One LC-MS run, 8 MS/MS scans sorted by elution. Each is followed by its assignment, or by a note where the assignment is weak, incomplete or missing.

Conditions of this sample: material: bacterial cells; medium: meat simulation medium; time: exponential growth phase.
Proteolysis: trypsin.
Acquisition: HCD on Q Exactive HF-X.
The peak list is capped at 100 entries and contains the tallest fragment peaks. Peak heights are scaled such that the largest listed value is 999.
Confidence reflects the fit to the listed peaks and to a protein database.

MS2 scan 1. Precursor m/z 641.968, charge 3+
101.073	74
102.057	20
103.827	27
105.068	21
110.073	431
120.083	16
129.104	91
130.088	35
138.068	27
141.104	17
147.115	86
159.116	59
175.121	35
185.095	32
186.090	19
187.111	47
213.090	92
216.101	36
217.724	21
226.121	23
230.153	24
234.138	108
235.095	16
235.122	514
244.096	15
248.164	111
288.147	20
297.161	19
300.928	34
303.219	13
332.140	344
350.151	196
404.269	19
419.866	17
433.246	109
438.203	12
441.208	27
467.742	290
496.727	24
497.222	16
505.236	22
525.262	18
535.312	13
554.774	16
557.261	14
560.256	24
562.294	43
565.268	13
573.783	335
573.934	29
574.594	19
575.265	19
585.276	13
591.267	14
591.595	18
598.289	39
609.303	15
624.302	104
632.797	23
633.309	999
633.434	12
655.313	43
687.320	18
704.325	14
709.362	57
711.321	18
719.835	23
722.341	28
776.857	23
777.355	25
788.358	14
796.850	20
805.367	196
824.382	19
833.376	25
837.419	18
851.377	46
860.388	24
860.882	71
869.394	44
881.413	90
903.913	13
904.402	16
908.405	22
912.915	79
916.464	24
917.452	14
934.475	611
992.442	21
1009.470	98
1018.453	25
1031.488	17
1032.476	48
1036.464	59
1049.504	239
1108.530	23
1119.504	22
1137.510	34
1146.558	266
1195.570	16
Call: VSQGNENSVQGC(+57.02)EMTKR [secure]
Modified residues: carbamidomethylation on C12
Chemical formula: C74H126N26O30S2
Species: Brochothrix thermosphacta
Interpreted peaks: 101.073 Q immonium, 102.057 E immonium, 159.116 a2, 175.121 y1, 187.111 b2, 297.161 b3-H2O, 303.219 y2, 404.269 y3, 441.208 y7²⁺, 496.727 y8-NH3²⁺, 505.236 y8²⁺, 535.312 y4, 554.774 y9²⁺, 598.289 y10²⁺, 655.313 y11²⁺, 711.321 y12-NH3²⁺, 719.835 y12²⁺, 776.857 y13²⁺, 777.355 y13²⁺ M+1, 796.850 y14-NH3²⁺, 805.367 y14²⁺, 824.382 y6, 860.388 y15-H2O²⁺, 860.882 y15-NH3²⁺, 869.394 y15²⁺, 881.413 y7, 903.913 y16-H2O²⁺, 904.402 y16-NH3²⁺, 912.915 y16²⁺, 992.442 y8-NH3, 1009.470 y8, 1108.530 y9, 1195.570 y10
Apparently also in the isolation window: HPDPQFEGQTK (2+, m/z 642.31): 147.115 y1, 235.122 b2, 248.164 y2, 350.151 b3, 433.246 y4, 562.294 y5, 575.265 b5, 709.362 y6, 837.419 y7, 851.377 b7, 908.405 b8, 934.475 y8, 1036.464 b9, 1049.504 y9, 1137.510 b10, 1146.558 y10

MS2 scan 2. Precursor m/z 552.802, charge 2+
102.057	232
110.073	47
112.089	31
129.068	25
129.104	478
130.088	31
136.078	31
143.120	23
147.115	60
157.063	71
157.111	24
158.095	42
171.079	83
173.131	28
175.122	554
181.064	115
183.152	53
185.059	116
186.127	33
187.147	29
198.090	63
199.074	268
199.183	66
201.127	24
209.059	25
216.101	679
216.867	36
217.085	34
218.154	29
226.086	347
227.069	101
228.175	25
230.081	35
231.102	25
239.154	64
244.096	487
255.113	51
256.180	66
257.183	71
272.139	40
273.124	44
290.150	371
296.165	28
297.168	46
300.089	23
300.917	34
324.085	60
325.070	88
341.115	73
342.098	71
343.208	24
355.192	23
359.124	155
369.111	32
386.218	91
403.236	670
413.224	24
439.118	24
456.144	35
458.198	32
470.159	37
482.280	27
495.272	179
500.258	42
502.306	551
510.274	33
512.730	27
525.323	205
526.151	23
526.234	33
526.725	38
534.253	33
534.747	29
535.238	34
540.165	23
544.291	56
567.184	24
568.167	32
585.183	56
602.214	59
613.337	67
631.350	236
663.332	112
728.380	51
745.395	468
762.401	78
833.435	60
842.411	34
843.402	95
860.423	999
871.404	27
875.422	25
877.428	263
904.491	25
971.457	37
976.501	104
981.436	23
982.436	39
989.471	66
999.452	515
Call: KVDVYNPGGR [probable]
Modified residues: none
Chemical formula: C48H77N15O15
Species: Brochothrix thermosphacta
Interpreted peaks: 112.089 R-NH3 immonium, 136.078 Y immonium, 157.111 y1-H2O, 158.095 y1-NH3, 175.122 y1, 228.175 b2, 272.139 y3-NH3, 386.218 y4, 544.291 precursor-NH3²⁺, 663.332 y6, 762.401 y7, 877.428 y8, 976.501 y9
Apparently also in the isolation window: NEDNEVIDR (2+, m/z 552.26): 244.096 b2, 290.150 y2, 359.124 b3, 403.236 y3, 502.306 y4, 602.214 b5, 631.350 y5, 745.395 y6, 860.423 y7, 989.471 y8

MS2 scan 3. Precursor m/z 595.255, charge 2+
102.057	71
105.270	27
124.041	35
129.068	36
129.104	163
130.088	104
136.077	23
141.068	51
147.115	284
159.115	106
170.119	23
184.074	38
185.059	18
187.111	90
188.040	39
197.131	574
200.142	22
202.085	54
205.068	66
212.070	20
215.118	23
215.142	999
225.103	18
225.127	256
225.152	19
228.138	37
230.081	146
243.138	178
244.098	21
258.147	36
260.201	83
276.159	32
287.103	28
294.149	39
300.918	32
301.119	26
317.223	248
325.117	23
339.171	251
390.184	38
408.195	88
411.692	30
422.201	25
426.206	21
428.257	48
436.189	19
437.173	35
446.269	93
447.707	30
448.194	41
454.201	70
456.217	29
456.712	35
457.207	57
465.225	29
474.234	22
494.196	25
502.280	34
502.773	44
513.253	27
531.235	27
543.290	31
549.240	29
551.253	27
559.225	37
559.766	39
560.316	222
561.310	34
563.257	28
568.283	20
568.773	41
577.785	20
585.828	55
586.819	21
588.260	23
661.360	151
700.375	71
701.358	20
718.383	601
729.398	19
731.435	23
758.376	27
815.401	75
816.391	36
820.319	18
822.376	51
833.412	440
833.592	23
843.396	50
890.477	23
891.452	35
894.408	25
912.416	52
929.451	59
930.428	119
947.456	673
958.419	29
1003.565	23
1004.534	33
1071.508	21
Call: GM(+15.99)YPHYMM(+15.99)K [favoured]; alternatively GM(+15.99)YPHYM(+15.99)MK [outside chance]
The site of the modification is ambiguous.
Species: Brochothrix thermosphacta
Interpreted peaks for the leading candidate: 129.104 y1-H2O, 130.088 y1-NH3, 136.077 Y immonium, 141.068 b2-CH4SO, 147.115 y1, 205.068 b2, 294.149 y2, 411.692 y6²⁺, 563.257 precursor-CH4SO²⁺, 588.260 y4, 758.376 y6-CH4SO, 822.376 y6

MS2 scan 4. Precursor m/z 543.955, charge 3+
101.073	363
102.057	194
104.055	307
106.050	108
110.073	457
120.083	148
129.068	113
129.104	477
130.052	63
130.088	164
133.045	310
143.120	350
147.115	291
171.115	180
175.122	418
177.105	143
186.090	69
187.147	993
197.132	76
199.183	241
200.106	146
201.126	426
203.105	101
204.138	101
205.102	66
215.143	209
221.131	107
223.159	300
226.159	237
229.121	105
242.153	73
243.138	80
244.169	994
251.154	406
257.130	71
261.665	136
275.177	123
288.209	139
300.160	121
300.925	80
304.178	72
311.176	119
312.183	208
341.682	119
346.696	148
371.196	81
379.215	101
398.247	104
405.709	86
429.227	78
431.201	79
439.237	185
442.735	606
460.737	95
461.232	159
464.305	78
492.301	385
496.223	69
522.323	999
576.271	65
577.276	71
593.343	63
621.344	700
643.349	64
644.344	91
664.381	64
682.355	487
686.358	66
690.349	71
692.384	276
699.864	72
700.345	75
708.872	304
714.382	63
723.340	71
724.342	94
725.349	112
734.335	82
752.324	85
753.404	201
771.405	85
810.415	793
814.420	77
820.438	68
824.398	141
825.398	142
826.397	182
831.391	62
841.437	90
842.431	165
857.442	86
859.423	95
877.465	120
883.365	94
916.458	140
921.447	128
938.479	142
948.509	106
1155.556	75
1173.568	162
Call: HLAGLEAQGAC(+57.02)PIHR [secure]
Modified residues: carbamidomethylation on C11
Chemical formula: C69H112N24O20S
Species: Brochothrix thermosphacta
Interpreted peaks: 101.073 Q immonium, 102.057 E immonium, 110.073 H immonium, 133.045 C(cam) immonium, 175.122 y1, 223.159 a2, 242.153 int LAG, 251.154 b2, 257.130 int AQG, 261.665 y4²⁺, 300.160 int GLE, 304.178 b3-H2O, 311.176 b6²⁺, 312.183 y2, 341.682 y5²⁺, 346.696 b7²⁺, 371.196 int AGLE, 379.215 b4, 405.709 y7²⁺, 439.237 b9²⁺, 461.232 y8-NH3²⁺, 464.305 a5, 492.301 b5, 522.323 y4, 621.344 b6, 682.355 y5, 690.349 y13²⁺, 692.384 b7, 810.415 y7, 820.438 b8, 877.465 b9, 921.447 y8-NH3, 938.479 y8, 948.509 b10

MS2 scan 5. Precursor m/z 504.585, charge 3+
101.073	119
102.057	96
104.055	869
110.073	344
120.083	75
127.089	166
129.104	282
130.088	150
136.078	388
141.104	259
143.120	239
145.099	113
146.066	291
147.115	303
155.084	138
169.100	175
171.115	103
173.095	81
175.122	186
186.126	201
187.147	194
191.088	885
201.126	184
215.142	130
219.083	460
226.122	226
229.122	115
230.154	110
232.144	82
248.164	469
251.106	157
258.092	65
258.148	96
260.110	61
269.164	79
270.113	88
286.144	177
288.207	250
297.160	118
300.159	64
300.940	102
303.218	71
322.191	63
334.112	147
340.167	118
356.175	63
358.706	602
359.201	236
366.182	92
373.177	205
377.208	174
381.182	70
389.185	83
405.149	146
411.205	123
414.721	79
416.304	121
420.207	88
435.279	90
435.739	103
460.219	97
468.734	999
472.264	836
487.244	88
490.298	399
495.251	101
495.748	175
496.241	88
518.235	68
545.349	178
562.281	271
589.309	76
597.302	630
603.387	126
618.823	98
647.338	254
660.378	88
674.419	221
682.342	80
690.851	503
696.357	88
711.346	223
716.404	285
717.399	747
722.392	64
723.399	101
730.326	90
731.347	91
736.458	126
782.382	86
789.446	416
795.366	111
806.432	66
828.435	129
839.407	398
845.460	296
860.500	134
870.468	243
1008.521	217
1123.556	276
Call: MSGIDYQGDEIRK [secure]
Modified residues: none
Chemical formula: C63H102N18O23S
Species: Brochothrix thermosphacta
Interpreted peaks: 101.073 Q immonium, 102.057 E immonium, 104.055 M immonium, 129.104 y1-H2O, 130.088 y1-NH3, 136.078 Y immonium, 147.115 y1, 191.088 a2, 219.083 b2, 258.092 b3-H2O, 258.148 int SGI, 286.144 int GID, 303.218 y2, 359.201 y6²⁺, 373.177 int SGID, 414.721 y7-NH3²⁺, 416.304 y3, 545.349 y4, 562.281 y9²⁺, 618.823 y10²⁺, 647.338 y11²⁺, 660.378 y5, 682.342 y12-NH3²⁺, 690.851 y12²⁺, 717.399 y6, 828.435 y7-NH3, 845.460 y7, 1008.521 y8, 1123.556 y9
Apparently also in the isolation window: M(+15.99)ADAIIETK (2+, m/z 504.26): 248.164 y2, 334.112 b3, 377.208 y3, 405.149 b4, 490.298 y4, 518.235 b5, 674.419 y6, 789.446 y7

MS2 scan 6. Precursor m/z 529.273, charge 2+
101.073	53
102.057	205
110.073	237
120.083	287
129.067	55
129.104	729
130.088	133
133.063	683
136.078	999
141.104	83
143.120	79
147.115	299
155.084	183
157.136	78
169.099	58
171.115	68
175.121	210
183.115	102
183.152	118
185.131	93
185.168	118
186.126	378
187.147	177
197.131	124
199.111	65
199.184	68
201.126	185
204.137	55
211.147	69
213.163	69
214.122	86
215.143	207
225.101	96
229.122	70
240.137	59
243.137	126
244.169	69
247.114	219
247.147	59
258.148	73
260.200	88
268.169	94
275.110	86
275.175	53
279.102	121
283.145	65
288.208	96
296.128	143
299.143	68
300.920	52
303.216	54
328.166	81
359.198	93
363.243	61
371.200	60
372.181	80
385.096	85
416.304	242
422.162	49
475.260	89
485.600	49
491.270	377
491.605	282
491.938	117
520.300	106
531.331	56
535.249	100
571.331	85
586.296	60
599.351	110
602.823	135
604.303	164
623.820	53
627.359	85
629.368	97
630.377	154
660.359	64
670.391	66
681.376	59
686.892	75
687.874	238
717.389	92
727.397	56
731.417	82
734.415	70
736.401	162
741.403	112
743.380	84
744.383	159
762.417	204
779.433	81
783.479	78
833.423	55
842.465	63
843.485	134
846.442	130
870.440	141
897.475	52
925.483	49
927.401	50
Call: KVLEEYYN [probable]
Modified residues: none
Chemical formula: C49H72N10O16
Species: Brochothrix thermosphacta
Interpreted peaks: 102.057 E immonium, 133.063 y1, 136.078 Y immonium, 211.147 b2-NH3, 279.102 y2-NH3, 296.128 y2, 599.351 b5, 762.417 b6, 925.483 b7

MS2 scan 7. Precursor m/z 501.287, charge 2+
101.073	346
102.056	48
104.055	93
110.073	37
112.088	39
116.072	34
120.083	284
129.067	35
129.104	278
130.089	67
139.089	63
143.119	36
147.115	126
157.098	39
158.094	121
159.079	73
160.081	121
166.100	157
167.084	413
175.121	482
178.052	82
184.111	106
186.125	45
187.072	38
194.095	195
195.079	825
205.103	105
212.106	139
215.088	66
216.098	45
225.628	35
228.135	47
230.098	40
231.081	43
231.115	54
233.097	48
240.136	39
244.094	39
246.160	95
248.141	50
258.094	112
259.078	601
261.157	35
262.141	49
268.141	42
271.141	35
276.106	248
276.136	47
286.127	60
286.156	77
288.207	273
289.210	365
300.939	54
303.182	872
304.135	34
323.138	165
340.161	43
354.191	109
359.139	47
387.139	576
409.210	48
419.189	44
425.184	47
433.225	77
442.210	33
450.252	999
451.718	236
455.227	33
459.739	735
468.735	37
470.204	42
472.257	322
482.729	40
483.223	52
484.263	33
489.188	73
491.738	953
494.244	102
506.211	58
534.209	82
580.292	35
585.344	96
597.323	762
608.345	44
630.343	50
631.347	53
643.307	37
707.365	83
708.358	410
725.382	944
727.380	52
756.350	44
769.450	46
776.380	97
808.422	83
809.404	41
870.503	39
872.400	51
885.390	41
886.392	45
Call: MTAIIPNNK [probable]
Modified residues: none
Chemical formula: C43H76N12O13S
Species: Brochothrix thermosphacta
Interpreted peaks: 104.055 M immonium, 129.104 y1-H2O, 130.089 y1-NH3, 147.115 y1, 205.103 a2, 215.088 b2-H2O, 233.097 b2, 261.157 y2, 276.136 a3, 286.127 b3-H2O, 304.135 b3, 455.227 y4-NH3, 472.257 y4, 585.344 y5, 769.450 y7, 870.503 y8
Apparently also in the isolation window: QM(+15.99)QFFGAR (2+, m/z 500.75): 175.121 y1, 246.160 y2, 276.106 b2, 303.182 y3, 450.252 y4, 597.323 y5, 725.382 y6

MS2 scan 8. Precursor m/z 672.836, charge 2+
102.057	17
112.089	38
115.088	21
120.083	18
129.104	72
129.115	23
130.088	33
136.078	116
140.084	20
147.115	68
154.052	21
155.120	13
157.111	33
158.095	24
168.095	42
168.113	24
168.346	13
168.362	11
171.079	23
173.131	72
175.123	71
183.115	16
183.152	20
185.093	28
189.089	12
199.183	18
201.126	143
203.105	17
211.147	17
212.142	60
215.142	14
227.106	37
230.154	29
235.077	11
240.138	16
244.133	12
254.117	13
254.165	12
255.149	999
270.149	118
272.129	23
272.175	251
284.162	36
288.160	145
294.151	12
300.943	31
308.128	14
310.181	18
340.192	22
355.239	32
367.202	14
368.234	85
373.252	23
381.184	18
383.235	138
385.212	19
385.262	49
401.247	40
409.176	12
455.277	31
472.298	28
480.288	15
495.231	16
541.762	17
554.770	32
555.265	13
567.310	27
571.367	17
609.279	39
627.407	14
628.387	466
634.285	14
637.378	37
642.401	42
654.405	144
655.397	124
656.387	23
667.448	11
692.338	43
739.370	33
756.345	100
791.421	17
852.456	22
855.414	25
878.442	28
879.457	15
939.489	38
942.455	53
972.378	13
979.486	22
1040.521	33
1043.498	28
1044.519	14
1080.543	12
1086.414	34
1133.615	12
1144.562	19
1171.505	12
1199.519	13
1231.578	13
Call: LSTTSVFNNSM(+15.99)K [probable]
Modified residues: oxidation on M11
Chemical formula: C56H93N15O21S
Interpreted peaks: 120.083 F immonium, 129.104 y1-H2O, 130.088 y1-NH3, 147.115 y1, 173.131 a2, 183.115 b2-H2O, 201.126 b2, 230.154 y2-CH4SO, 284.162 b3-H2O, 294.151 y2, 381.184 y3, 385.212 b4-H2O, 495.231 y4, 609.279 y5, 756.345 y6, 791.421 y7-CH4SO, 855.414 y7, 942.455 y8, 1043.498 y9, 1080.543 y10-CH4SO, 1231.578 y11